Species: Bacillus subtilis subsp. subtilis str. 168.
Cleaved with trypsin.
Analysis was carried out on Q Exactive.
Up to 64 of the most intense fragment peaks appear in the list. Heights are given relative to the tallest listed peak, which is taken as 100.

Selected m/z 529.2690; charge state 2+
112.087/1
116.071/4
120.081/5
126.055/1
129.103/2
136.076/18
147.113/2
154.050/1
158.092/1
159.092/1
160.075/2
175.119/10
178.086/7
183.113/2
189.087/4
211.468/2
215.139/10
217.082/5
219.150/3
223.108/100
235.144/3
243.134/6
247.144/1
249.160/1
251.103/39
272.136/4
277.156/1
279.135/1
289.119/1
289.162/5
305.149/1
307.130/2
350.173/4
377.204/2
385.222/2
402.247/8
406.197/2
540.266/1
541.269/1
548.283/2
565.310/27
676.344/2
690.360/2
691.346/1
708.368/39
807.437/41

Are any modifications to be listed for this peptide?
Yes. Modification(s): methylation on E4.

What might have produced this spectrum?
SYVE(me)YLNR [0.90]

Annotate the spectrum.
112.087 (immonium R-NH3); 136.076 (immonium Y); 158.092 (y1-NH3); 175.119 (y1); 215.139 (int VE(me)-CO); 223.108 (a2); 243.134 (int VE(me)); 249.160 (int YL-CO); 251.103 (b2); 272.136 (y2-NH3); 277.156 (int YL); 279.135 (int E(me)Y-CO); 289.119 (int E(me)Y-H2O); 289.162 (y2); 307.130 (int E(me)Y); 350.173 (b3); 385.222 (y3-NH3); 402.247 (y3); 406.197 (int YVE(me)); 548.283 (y4-NH3); 565.310 (y4); 690.360 (y5-H2O); 691.346 (y5-NH3); 708.368 (y5); 807.437 (y6)